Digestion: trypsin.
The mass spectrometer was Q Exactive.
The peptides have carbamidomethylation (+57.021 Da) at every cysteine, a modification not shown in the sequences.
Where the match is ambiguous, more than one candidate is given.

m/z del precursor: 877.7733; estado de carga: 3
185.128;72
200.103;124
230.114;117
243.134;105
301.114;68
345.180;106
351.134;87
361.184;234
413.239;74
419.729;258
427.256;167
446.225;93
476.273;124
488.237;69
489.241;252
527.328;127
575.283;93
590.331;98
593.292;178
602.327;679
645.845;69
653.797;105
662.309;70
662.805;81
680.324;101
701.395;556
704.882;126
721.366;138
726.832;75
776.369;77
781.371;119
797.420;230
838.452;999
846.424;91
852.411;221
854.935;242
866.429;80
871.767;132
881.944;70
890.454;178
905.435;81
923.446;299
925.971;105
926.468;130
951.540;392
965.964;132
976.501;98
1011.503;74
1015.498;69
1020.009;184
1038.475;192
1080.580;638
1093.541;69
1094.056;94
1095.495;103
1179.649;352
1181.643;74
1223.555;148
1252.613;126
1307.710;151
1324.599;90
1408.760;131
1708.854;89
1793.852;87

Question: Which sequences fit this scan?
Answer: KSETFSTAADGQTQVEIHVLQGER
Confidence: very high

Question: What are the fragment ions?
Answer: 838.452 [y7] | 602.327 [y5] | 1080.580 [y9] | 701.395 [y6] | 951.540 [y8] | 1179.649 [y10] | 923.446 [b9] | 419.729 [y7++] | 489.241 [y4] | 854.935 [y15++] | 361.184 [y3] | 797.420 [y14++] | 852.411 [b8] | 1038.475 [b10] | 1020.009 [y19++] | 890.454 [y16++] | 593.292 [b5] | 1307.710 [y11] | 1223.555 [b12] | 965.964 [b18++] | 871.767 [precursor-H2O+++] | 1408.760 [y12] | 926.468 [y17++ isotope] | 704.882 [y12++] | 476.273 [y8++] | 781.371 [b7] | 230.114 [int. QT] | 345.180 [b3] | 243.134 [int. EI] | 925.971 [y17++] | 653.797 [b13-H2O++] | 1095.495 [b11] | 680.324 [b6] | 590.331 [y10++] | 976.501 [y18++] | 446.225 [b4] | 575.283 [b5-H2O] | 846.424 [y15-NH3++] | 1324.599 [b13] | 1708.854 [y15] | 1793.852 [b17] | 905.435 [b9-H2O] | 662.805 [b13++] | 776.369 [b15++] | 726.832 [b14++] | 1011.503 [y19-NH3++] | 662.309 [b6-H2O] | 881.944 [y16-NH3++] | 645.845 [y11-NH3++] | 1015.498 [b19++] | 1093.541 [y20++] | 301.114 [int. DGQ]

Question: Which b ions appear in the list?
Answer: b3, b4, b5, b6, b7, b8, b9, b10, b11, b12, b13, b14, b15, b17, b18 and b19.